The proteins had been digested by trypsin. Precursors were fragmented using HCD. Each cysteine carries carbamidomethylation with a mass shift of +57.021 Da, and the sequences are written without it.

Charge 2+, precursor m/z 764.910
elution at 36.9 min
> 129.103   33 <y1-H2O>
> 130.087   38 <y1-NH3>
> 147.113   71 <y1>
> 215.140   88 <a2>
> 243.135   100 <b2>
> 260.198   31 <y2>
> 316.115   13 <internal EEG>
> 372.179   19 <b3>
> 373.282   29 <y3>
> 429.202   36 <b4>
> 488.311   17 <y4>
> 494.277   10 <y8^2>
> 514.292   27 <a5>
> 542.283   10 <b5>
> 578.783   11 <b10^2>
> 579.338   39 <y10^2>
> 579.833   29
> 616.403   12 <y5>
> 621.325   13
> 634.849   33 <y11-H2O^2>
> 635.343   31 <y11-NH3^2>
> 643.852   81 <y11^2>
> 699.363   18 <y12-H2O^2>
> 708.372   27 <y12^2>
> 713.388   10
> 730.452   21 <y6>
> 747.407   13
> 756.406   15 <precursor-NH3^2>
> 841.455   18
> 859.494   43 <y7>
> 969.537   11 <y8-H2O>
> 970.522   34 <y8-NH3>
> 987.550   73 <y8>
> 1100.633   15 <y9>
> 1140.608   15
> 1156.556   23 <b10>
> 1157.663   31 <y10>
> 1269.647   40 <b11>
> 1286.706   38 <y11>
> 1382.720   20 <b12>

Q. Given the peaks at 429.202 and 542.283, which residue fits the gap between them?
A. That is a gap of 113.081, so it matches leucine or isoleucine (L/I) (residue mass 113.084).

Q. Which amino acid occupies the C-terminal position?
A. The residue is lysine (K).

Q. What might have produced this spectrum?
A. LEEGIQENKDLIK - fairly high

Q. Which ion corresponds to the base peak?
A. Ion: b2. m/z: 243.135. Corresponds to the first 2 residues (LE), charge 1+.

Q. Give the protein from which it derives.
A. Synaptonemal complex protein 1 (SYCP1, Q15431), residues 162 to 174.

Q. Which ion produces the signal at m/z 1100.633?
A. Ion: y9. m/z: 1100.633. Corresponds to the last 9 residues (IQENKDLIK), charge 1+.